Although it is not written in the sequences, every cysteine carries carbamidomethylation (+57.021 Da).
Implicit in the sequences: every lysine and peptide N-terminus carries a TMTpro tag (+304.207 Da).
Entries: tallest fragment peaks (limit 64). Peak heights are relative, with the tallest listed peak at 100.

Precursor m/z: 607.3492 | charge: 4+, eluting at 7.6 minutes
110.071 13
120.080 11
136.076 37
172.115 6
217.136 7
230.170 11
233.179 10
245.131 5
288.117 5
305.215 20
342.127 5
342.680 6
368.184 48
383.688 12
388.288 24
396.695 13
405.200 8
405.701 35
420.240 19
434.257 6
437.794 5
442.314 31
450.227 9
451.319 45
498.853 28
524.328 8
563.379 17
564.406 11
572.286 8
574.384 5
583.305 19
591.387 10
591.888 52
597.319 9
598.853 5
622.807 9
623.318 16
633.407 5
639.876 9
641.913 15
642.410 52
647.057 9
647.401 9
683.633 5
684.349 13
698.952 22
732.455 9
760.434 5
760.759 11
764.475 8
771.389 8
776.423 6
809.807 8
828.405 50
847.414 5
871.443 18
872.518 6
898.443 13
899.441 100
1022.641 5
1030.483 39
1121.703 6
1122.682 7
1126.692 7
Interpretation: DYTSGAMLTGELKK
Confidence: very high
Alternative assignments: nothing close
Error: -1.3 ppm
Intensity explained: 59%
Bond coverage: 13 of 13
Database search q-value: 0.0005
Neutral mass: 2425.368 Da
Stretches of unproven order: none
Peak identities: immonium Y at 136.08, internal ML-CO at 217.14, internal ML at 245.13, internal TGE at 288.12, tag ion at 305.22, b1+ at 420.24, y2++ at 442.31, y1+ at 451.32, y3++ at 498.85, y4++ at 563.38, b2+ at 583.31, y5++ at 591.89, y6-H2O++ at 633.41, y6++ at 642.41, b3+ at 684.35, y7++ at 698.95, internal GELK at 732.46, y8++ at 764.48, b4+ at 771.39, b5+ at 828.41, a6+ at 871.44, b6+ at 899.44, b7+ at 1030.48

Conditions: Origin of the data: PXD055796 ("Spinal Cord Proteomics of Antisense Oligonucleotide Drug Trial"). Sample origin: Homo sapiens. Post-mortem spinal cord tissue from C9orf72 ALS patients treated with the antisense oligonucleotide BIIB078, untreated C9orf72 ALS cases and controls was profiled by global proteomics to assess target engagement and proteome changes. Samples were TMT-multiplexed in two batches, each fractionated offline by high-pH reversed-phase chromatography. Experimental condition: run type: fraction series; material: spinal cord tissue; extract: high-pH reversed-phase peptide fraction; fraction: 06. The sample was digested using trypsin. Fragmentation was carried out by HCD, with Orbitrap Astral as the instrument.